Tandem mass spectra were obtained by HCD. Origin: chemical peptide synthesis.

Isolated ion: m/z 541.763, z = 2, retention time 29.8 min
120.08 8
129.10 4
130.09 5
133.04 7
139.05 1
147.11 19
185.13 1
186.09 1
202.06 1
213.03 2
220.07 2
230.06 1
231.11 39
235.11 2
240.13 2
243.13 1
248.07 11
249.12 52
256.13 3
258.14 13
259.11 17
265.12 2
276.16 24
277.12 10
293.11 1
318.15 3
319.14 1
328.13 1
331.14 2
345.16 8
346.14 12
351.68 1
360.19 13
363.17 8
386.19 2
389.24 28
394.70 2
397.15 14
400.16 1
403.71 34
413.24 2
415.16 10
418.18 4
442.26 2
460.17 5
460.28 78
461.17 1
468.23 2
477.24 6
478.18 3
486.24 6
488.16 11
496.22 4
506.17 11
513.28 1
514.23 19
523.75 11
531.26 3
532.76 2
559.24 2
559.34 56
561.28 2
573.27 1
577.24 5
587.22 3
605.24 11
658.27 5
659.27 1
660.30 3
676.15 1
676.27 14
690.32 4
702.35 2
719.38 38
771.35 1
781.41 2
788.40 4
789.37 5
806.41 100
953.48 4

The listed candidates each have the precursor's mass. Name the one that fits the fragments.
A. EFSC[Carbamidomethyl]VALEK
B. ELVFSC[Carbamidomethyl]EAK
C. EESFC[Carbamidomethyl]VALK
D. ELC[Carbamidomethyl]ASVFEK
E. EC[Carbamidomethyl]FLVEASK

The answer is A.

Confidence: 0.99
Assignments: 120.08 (immonium F); 129.10 (y1-H2O); 130.09 (y1-NH3); 133.04 (immonium C(cam)); 147.11 (y1); 185.13 (AL internal); 220.07 (SC[Carbamidomethyl]-CO internal); 230.06 (SC[Carbamidomethyl]-H2O internal); 235.11 (FS internal); 243.13 (LE internal); 248.07 (SC[Carbamidomethyl] internal); 249.12 (a2); 258.14 (y2-H2O); 259.11 (b2-H2O); 276.16 (y2); 277.12 (b2); 331.14 (C[Carbamidomethyl]VA internal); 346.14 (b3-H2O); 360.19 (y6++); 389.24 (y3); 394.70 (y7-H2O++); 403.71 (y7++); 413.24 (VALE internal); 418.18 (SC[Carbamidomethyl]VA internal); 442.26 (y4-H2O); 460.28 (y4); 477.24 (y8++); 506.17 (b4-H2O); 532.76 (precursor-H2O++); 559.34 (y5); 605.24 (b5-H2O); 676.27 (b6-H2O); 702.35 (y6-NH3); 719.38 (y6); 788.40 (y7-H2O); 806.41 (y7); 953.48 (y8)